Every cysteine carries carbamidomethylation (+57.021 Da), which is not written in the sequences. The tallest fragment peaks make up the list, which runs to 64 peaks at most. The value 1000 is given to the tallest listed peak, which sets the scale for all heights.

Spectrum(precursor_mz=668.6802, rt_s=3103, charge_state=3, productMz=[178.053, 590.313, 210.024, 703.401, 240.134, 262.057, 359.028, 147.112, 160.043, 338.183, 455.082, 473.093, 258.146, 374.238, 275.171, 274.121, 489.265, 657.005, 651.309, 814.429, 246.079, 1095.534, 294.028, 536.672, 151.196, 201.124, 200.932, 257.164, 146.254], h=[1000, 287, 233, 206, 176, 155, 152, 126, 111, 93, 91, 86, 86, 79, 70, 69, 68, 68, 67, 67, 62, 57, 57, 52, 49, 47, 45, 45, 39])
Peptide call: EKQEKSELSNQITDVQK
P(correct): 90%
Elemental formula: C83H142N24O33
Calculated monoisotopic mass: 2003.0171 Da
Precursor error: +0.8 ppm
Matched intensity: 31%
Bonds covered: 7 of 16
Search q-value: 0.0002
Neutral mass: 2003.019 Da
Marked peaks:
mz,ion
147.112,y1
275.171,y2
374.238,y3
489.265,y4
590.313,y5
703.401,y6
258.146,b2
814.429,y7-NH3
240.134,b2-H2O

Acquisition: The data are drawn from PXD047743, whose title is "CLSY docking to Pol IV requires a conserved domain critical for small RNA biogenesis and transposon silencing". The sample was taken from Arabidopsis thaliana. Recorded for this sample: material: flowers, immunoprecipitated. Digested with trypsin. The peptides were measured on Q Exactive.